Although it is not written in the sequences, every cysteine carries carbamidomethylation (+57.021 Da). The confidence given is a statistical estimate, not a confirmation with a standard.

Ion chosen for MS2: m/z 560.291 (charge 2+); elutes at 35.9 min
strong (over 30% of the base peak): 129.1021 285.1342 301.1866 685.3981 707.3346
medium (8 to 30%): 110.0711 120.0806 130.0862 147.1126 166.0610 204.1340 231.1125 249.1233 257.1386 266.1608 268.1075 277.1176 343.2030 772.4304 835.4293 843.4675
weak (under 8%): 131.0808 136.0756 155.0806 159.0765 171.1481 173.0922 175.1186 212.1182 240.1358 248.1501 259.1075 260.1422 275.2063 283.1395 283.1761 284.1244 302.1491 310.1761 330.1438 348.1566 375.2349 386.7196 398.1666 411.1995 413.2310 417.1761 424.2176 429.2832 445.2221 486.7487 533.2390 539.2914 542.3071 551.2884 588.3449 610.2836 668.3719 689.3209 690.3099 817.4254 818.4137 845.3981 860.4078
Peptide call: EFASPGQQKK
Probability: 99%
PTMs: none
Theoretical neutral mass: 1118.5720 Da
Bonds covered: 6 of 9
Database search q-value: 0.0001
From protein: Voltage-gated monoatomic cation channel TMEM109 (Tmem109, Q3UBX0)
Species: Mus musculus
Neutral mass: 1118.567 Da
What each peak is:
147.1126 → y1
275.2063 → y2
588.3449 → y5
685.3981 → y6
343.2030 → y6^2
772.4304 → y7
386.7196 → y7^2
843.4675 → y8
277.1176 → b2
348.1566 → b3
129.1021 → y1-H2O
130.0862 → y1-NH3
668.3719 → y6-NH3
413.2310 → y8-H2O^2
259.1075 → b2-H2O
330.1438 → b3-H2O
417.1761 → b4-H2O
249.1233 → a2
551.2884 → parent-H2O^2
283.1395 → internal PGQ
411.1995 → internal PGQQ
539.2914 → internal PGQQK
120.0806 → F immonium

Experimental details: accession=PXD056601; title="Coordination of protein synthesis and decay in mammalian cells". The origin of the sample is Mus musculus. The sample was digested using trypsin. The fragmentation method was HCD, and the measurements were made on Orbitrap Exploris 480.